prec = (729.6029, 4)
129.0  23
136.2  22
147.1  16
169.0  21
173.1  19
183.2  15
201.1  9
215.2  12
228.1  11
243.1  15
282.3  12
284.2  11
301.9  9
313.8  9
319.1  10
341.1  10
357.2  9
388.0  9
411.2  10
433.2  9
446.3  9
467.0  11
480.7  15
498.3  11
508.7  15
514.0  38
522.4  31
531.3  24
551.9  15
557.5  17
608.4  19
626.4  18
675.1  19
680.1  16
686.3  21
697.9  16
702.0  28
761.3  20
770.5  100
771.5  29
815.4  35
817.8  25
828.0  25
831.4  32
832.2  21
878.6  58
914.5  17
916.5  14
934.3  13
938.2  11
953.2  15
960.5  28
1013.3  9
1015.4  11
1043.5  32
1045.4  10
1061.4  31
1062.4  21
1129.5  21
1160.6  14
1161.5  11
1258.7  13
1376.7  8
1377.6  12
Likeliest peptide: LEDRTSEETVTDPALENTVSSAHSAQK (0.99)
Modifications: none
Calculated mass: 2914.3792 Da
Precursor mass error: +1.1 ppm
Intensity explained: 55%
Cleavages seen: 15 of 26
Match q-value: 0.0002
From protein: Biorientation of chromosomes in cell division protein 1-like 1 (Bod1l, E9Q6J5)
Location: 954-980
Protein's organism: Mus musculus
Observed mass: 2914.382 Da
Annotation:
129.0  23 "y1-H2O"
136.2  22 "none"
147.1  16 "y1"
169.0  21 "none"
173.1  19 "none"
183.2  15 "none"
201.1  9 "none"
215.2  12 "a2"
228.1  11 "none"
243.1  15 "b2"
282.3  12 "none"
284.2  11 "none"
301.9  9 "none"
313.8  9 "none"
319.1  10 "none"
341.1  10 "none"
357.2  9 "none"
388.0  9 "none"
411.2  10 "none"
433.2  9 "y4"
446.3  9 "none"
467.0  11 "none"
480.7  15 "b8++"
498.3  11 "none"
508.7  15 "none"
514.0  38 "y15+++"
522.4  31 "b9-H2O++"
531.3  24 "b9++"
551.9  15 "none"
557.5  17 "none"
608.4  19 "none"
626.4  18 "none"
675.1  19 "none"
680.1  16 "none"
686.3  21 "y13++"
697.9  16 "none"
702.0  28 "none"
761.3  20 "none"
770.5  100 "y15++"
771.5  29 "none"
815.4  35 "y8"
817.8  25 "none"
828.0  25 "y16++"
831.4  32 "b7"
832.2  21 "b7 isotope"
878.6  58 "y17++"
914.5  17 "y9"
916.5  14 "none"
934.3  13 "none"
938.2  11 "none"
953.2  15 "none"
960.5  28 "b8"
1013.3  9 "none"
1015.4  11 "y10"
1043.5  32 "y20++ or b9-H2O"
1045.4  10 "none"
1061.4  31 "b9"
1062.4  21 "b9 isotope"
1129.5  21 "y11"
1160.6  14 "b10"
1161.5  11 "b10 isotope"
1258.7  13 "y12"
1376.7  8 "none"
1377.6  12 "none"

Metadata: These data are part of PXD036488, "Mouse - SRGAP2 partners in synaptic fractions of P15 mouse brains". This one is from Mus musculus. The sample: strain: Swiss; material: brain synaptic membrane fraction; time: postnatal day 15; extract: co-immunoprecipitation, on-bead tryptic digest. Digested with trypsin. Instrument: Orbitrap Fusion; fragmentation: HCD. MS2 resolution: low (0.5 m/z tolerance).